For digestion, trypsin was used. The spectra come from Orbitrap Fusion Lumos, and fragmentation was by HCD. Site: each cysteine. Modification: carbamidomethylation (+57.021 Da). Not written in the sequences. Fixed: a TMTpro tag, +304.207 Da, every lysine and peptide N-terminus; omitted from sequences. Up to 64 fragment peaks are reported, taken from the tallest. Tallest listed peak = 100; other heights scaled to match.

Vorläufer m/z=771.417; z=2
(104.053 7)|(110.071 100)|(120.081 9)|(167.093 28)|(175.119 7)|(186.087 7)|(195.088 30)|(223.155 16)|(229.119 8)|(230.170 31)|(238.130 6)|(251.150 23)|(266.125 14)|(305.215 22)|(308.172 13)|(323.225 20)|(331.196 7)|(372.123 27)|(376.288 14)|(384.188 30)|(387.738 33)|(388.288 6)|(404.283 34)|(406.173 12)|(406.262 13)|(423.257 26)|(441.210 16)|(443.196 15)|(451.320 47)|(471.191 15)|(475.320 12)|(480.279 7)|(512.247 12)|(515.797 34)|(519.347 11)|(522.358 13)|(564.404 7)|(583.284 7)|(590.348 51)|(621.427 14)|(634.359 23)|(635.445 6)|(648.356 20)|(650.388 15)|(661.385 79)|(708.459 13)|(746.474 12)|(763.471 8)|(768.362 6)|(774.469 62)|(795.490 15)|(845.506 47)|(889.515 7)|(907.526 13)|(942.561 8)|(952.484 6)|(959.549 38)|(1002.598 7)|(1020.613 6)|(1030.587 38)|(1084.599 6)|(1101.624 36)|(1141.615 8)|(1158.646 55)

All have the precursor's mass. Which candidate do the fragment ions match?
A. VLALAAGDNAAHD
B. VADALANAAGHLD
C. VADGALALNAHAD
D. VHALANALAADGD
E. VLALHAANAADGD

B, sequence VADALANAAGHLD. The number of matched b and y ions is 1 for A, 17 for B, 4 for C, 1 for D and 1 for E.

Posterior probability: 0.99
Marked peaks:
110.071 → immonium H
167.093 → internal-GH-CO
186.087 → internal-AN
195.088 → internal-GH
223.155 → internal-HL-CO
229.119 → y2-H2O
251.150 → internal-HL
266.125 → internal-AGH
305.215 → tag ion
308.172 → internal-GHL
376.288 → a1
384.188 → y3
404.283 → b1
441.210 → y4
475.320 → b2
512.247 → y5
583.284 → y6
590.348 → b3
648.356 → b11(2+)
661.385 → b4
746.474 → a5
768.362 → y8
774.469 → b5
845.506 → b6
952.484 → y10
959.549 → b7
1002.598 → a8
1030.587 → b8
1084.599 → b9-NH3
1101.624 → b9
1141.615 → b10-NH3
1158.646 → b10